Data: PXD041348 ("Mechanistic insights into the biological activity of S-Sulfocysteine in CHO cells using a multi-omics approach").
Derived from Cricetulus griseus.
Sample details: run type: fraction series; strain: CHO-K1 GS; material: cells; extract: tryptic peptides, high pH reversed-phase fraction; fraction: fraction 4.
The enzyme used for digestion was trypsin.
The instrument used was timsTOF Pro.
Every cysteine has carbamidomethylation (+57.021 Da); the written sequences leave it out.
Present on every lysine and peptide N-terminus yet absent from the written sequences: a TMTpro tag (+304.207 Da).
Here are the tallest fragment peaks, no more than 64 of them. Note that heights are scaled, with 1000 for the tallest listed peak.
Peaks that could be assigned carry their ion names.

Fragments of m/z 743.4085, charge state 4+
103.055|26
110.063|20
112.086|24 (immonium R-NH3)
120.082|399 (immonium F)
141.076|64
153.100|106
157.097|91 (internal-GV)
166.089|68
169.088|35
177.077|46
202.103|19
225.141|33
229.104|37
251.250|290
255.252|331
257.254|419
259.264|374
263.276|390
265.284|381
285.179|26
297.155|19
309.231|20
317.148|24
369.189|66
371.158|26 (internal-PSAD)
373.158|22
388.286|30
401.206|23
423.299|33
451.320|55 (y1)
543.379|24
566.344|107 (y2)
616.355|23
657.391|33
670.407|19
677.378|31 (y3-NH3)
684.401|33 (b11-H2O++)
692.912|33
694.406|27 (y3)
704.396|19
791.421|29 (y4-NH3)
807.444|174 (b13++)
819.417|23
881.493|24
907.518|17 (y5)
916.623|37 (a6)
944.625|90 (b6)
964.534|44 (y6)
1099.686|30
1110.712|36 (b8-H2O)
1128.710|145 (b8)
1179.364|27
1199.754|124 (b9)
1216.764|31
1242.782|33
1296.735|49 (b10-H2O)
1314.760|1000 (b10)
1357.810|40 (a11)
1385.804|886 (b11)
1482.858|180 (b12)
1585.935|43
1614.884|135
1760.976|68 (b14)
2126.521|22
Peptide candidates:
- RVIISAPSADAPMFVM[Oxidation]GVNQDK [confident, 98%]
Mods: oxidation on M16
Share of listed intensity explained: 52%
Bonds covered: 13 of 21
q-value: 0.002